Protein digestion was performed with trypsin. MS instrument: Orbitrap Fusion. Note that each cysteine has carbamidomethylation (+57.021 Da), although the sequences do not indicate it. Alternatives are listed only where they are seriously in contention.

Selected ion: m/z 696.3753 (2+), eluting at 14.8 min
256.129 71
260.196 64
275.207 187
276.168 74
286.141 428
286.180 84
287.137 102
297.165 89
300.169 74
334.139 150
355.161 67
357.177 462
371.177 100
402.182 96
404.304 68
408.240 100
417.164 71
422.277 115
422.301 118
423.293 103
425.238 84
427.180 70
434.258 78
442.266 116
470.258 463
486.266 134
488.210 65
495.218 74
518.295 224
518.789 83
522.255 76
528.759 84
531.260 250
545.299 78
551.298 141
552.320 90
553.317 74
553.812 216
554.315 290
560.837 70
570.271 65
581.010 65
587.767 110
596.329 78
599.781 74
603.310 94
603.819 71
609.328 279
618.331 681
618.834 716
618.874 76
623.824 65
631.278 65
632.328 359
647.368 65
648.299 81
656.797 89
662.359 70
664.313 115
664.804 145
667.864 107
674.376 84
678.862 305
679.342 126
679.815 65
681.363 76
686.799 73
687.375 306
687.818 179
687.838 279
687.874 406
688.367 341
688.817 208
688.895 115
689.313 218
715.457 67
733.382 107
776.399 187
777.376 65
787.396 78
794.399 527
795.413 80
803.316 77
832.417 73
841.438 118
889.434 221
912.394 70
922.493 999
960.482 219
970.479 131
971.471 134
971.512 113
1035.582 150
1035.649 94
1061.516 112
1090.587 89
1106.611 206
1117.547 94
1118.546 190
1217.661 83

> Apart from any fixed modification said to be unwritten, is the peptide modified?
The answer is no.

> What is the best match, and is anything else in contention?
GVEAIKNEEFKK [0.99]

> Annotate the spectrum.
275.207 y2, 276.168 FK internal, 286.141 b3, 357.177 b4, 422.277 y3, 442.266 a5, 470.258 b5, 518.295 y8²⁺, 545.299 y9-NH3²⁺, 553.812 y9²⁺, 554.315 y9²⁺ M+1, 609.328 y10-H2O²⁺, 618.331 y10²⁺, 618.834 y10²⁺ M+1, 667.864 y11²⁺, 687.375 p-H2O²⁺, 687.874 p-NH3²⁺, 776.399 y6-H2O, 777.376 y6-NH3, 794.399 y6, 841.438 b8, 922.493 y7, 970.479 b9, 1035.582 y8, 1106.611 y9, 1117.547 b10, 1217.661 y10-H2O

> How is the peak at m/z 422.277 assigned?
The ion y3 accounts for m/z 422.277: the last 3 residues (FKK), charge 1+.